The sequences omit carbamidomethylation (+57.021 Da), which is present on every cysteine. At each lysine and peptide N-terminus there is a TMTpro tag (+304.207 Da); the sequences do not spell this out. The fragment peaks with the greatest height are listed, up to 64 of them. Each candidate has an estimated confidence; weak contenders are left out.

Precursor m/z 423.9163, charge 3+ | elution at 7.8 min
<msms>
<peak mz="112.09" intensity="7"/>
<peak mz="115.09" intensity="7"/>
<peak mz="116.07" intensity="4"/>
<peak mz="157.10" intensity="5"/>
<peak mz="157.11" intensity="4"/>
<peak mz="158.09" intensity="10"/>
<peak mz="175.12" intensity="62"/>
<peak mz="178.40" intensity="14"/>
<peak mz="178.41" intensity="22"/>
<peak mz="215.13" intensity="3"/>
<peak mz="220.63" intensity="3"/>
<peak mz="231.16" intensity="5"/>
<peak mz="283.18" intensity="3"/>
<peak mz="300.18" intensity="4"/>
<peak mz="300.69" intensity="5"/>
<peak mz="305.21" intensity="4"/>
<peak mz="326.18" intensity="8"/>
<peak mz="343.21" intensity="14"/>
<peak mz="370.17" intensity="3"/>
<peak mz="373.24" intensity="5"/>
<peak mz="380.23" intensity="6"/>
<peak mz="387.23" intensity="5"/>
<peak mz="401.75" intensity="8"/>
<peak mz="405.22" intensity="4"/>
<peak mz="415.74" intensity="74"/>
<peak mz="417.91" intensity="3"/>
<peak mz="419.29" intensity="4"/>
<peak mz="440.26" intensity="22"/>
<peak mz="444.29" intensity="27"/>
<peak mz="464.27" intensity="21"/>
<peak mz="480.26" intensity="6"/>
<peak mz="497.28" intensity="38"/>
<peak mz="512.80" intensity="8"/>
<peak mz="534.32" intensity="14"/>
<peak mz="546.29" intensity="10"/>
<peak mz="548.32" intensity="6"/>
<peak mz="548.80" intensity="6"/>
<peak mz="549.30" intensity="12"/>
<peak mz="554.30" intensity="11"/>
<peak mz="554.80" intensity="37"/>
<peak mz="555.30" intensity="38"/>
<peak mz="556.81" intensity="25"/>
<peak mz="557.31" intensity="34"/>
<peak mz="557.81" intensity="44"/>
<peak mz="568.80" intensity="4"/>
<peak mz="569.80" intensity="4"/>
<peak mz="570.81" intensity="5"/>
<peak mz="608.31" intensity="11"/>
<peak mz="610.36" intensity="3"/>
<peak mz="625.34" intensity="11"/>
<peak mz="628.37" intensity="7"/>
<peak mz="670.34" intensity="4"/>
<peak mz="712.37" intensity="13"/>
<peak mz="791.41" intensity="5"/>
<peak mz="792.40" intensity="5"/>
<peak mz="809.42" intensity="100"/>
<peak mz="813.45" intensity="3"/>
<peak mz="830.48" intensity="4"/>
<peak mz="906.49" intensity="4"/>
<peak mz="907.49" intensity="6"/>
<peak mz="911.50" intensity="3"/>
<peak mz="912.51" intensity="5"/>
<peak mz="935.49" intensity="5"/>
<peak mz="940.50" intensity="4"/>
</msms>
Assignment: RPSQGPPAR - very strong, 99%
Mods: only the fixed ones
Cleavages seen: 8 of 8
Protein match: 182 kDa tankyrase-1-binding protein (TNKS1BP1, Q9C0C2)
Taxon: Homo sapiens
Measured neutral mass: 1268.727 Da
Stretches of unproven order: none
Fragment matches: 175.12 y1; 343.21 y3; 440.26 y4; 220.63 y4(2+); 497.28 y5; 625.34 y6; 712.37 y7; 809.42 y8; 405.22 y8(2+); 231.16 b1(2+); 387.23 b4(2+); 830.48 b5; 415.74 b5(2+); 464.27 b6(2+); 512.80 b7(2+); 548.32 b8(2+); 157.11 y1-H2O; 158.09 y1-NH3; 326.18 y3-NH3; 480.26 y5-NH3; 608.31 y6-NH3; 791.41 y8-H2O; 792.40 y8-NH3; 628.37 b3-NH3; 813.45 b5-NH3; 417.91 parent-H2O(3+); 370.17 int. PSQG; 112.09 imm(R-NH3); 305.21 tag ion

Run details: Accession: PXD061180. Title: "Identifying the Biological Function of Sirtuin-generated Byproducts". Source species: Homo sapiens. Experimental condition: strain: HCT116; material: cell lysate; extract: soluble fraction after 48-58 °C heat gradient; multiplexed treatments: water control, O-acetyl-ADP-ribose, ADP-ribose, nicotinamide, NAD, AMP (1 mM each). The protease here was trypsin. Setup: Orbitrap Fusion Lumos, HCD.